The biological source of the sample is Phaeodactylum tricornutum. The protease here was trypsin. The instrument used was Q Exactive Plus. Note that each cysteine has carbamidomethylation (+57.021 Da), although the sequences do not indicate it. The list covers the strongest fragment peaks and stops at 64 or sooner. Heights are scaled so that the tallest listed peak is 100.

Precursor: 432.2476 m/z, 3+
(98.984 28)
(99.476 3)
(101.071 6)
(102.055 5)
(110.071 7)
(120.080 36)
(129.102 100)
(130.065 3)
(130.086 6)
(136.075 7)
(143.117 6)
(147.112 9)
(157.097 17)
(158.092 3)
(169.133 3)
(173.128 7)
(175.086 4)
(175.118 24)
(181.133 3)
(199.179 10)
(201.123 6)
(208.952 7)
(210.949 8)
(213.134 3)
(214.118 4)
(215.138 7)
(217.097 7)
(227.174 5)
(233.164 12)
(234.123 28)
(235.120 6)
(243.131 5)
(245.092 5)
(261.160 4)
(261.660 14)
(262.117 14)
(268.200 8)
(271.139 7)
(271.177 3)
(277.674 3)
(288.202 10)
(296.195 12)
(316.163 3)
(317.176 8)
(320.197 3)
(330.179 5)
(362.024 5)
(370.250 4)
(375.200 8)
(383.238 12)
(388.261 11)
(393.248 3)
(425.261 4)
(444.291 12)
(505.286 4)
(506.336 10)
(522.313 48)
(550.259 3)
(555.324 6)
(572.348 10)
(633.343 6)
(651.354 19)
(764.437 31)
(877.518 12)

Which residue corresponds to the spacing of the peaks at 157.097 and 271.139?
The observed gap, 114.042, agrees with the residue mass of asparagine (N), 114.043.

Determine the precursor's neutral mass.
That works out to 1293.721 Da: (m/z − 1.00728) × 3.

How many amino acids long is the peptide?
11 residues.

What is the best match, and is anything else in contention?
{"GVNFIIEPHLR": "99%"}

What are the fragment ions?
a2: 129.102
y4: 522.313
imm F: 120.080
y6: 764.437
internal NF-CO: 234.123
y1: 175.118
y5: 651.354
b2: 157.097
internal NF: 262.117
y4²⁺: 261.660
y7: 877.518
internal FI-CO: 233.164
internal II-CO: 199.179
y2: 288.202
internal NFI: 375.200
y5-H2O²⁺: 317.176
imm H: 110.071
internal IE-CO: 215.138
b3: 271.139
y5-H2O: 633.343
internal IE: 243.131
imm E: 102.055
internal II: 227.174
y3: 425.261
y4-NH3: 505.286
internal FI: 261.160
internal VN: 214.118
y1-NH3: 158.092
y2-NH3: 271.177
y3²⁺: 213.134

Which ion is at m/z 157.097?
The ion b2 gives the peak at m/z 157.097; it corresponds to the first 2 residues (GV), charge 1+.

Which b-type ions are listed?
b2 and b3.